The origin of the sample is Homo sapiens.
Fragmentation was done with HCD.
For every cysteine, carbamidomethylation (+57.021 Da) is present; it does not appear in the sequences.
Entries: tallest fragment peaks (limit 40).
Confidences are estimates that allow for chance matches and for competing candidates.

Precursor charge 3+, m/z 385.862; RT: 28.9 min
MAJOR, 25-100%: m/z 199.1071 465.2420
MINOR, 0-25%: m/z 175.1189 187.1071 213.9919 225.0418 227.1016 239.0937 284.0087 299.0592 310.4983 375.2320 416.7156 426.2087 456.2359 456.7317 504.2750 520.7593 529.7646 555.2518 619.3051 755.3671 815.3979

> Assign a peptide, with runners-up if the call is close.
PEPGRDETVR - 99%

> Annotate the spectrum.
y1 175.1189 | a2 199.1071 | b2 227.1016 | y8+++ 310.4983 | y3 375.2320 | y7++ 416.7156 | internal-PGRD 426.2087 | y8-H2O++ 456.2359 | y8-NH3++ 456.7317 | y8++ 465.2420 | y4 504.2750 | y9-H2O++ 520.7593 | y9++ 529.7646 | internal-PGRDE 555.2518 | y5 619.3051 | y7-NH3 815.3979